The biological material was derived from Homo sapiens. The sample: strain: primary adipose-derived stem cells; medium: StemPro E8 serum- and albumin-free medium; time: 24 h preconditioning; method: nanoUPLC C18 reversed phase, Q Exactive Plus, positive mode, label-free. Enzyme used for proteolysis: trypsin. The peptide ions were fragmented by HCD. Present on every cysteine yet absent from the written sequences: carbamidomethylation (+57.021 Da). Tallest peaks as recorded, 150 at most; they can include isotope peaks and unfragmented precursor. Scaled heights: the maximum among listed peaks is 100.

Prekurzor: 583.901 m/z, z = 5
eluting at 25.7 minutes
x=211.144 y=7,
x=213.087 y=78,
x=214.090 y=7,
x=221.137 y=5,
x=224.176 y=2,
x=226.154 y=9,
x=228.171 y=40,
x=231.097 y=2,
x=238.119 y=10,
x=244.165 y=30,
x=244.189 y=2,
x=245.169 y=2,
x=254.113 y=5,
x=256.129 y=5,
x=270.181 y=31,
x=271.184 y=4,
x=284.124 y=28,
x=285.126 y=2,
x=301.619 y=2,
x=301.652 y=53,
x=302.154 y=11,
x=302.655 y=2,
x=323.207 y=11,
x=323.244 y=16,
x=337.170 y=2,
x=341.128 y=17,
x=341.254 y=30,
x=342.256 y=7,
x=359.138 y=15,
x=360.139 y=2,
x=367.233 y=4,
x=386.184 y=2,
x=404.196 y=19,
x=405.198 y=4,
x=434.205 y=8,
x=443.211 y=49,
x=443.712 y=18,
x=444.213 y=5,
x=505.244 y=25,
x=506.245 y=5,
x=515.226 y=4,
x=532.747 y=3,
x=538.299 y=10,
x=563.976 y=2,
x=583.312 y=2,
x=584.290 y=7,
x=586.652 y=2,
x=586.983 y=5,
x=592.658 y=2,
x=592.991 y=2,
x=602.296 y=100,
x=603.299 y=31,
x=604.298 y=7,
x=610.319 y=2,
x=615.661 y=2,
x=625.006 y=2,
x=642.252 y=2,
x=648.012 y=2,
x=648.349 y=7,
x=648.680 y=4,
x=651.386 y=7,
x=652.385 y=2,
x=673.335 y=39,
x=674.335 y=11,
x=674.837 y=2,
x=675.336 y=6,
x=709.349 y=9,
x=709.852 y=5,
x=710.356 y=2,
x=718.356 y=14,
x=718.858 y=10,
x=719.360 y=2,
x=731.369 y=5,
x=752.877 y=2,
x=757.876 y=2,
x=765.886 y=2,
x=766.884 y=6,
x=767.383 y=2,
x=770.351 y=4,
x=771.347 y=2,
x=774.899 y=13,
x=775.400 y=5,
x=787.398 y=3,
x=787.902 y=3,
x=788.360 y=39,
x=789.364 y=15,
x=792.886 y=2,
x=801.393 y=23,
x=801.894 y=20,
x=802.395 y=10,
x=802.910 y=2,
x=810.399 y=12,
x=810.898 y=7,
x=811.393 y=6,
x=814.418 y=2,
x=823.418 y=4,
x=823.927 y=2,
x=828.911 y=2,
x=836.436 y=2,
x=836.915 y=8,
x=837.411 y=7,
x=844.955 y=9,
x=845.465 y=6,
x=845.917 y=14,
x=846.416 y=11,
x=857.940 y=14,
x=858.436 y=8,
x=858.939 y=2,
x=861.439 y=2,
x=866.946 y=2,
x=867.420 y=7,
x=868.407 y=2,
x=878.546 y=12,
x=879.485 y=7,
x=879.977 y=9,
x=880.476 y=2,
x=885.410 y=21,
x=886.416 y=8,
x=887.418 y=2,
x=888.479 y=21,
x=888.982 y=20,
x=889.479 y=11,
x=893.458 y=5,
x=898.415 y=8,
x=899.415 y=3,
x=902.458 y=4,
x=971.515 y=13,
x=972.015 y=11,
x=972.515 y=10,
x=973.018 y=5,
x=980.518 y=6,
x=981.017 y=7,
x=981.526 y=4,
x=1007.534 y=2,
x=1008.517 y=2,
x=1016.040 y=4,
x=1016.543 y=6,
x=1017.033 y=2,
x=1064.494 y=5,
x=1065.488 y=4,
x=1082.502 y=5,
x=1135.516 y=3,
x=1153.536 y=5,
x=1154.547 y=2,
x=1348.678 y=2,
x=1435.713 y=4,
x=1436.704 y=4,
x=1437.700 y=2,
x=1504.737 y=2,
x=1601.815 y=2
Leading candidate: VKLPPKSQPPEKTEESPSAPDAPTCPK [very strong, 99%]
Mods: only the fixed ones | Matched intensity: 68% | Protein's organism: Homo sapiens | Neutral mass: 2914.469 Da | Order not shown by the fragments: V1-K2, P4-Q8, P9-S16, P26-K27
Matched peaks: 244.165 y2 | 404.196 y3 | 505.244 y4 | 602.296 y5 | 301.652 y5^2 | 673.335 y6 | 337.170 y6^2 | 788.360 y7 | 885.410 y8 | 443.211 y8^2 | 228.171 b2 | 341.254 b3 | 878.546 b8 | 888.479 b16^2 | 592.658 b16^3 | 625.006 b17^3 | 980.518 b18^2 | 1016.040 b19^2 | 226.154 y2-H2O | 386.184 y3-H2O | 770.351 y7-H2O | 434.205 y8-H2O^2 | 211.144 b2-NH3 | 323.244 b3-H2O | 367.233 b7-NH3^2 | 971.515 b18-H2O^2 | 1007.534 b19-NH3^2 | 213.087 internal PD | 231.097 internal TE | 238.119 internal PSA-H2O | 256.129 internal PSA | 284.124 internal APD | 323.207 internal PPK | 341.128 internal PTC-H2O | 359.138 internal PTC | 360.139 internal TEE | 538.299 internal PPKSQ | 642.252 internal PDAPTC | 214.090 internal PD M+1 | 245.169 y2 M+1 | 285.126 internal APD M+1 | 302.154 y5^2 M+1 | 302.655 y5^2 M+2 | 342.256 b3 M+1 | 405.198 y3 M+1 | 443.712 y8^2 M+1 | 444.213 y8^2 M+2 | 506.245 y4 M+1 | 592.991 b16^3 M+1 | 603.299 y5 M+1 | 604.298 y5 M+2 | 674.335 y6 M+1 | 675.336 y6 M+2 | 771.347 y7-H2O M+1 | 789.364 y7 M+1 | 886.416 y8 M+1 | 887.418 y8 M+2 | 888.982 b16^2 M+1 | 889.479 b16^2 M+2 | 972.015 b18-H2O^2 M+1 | 972.515 b18-H2O^2 M+2 | 973.018 b18-H2O^2 M+3 | 981.017 b18^2 M+1 | 981.526 b18^2 M+2 | 1016.543 b19^2 M+1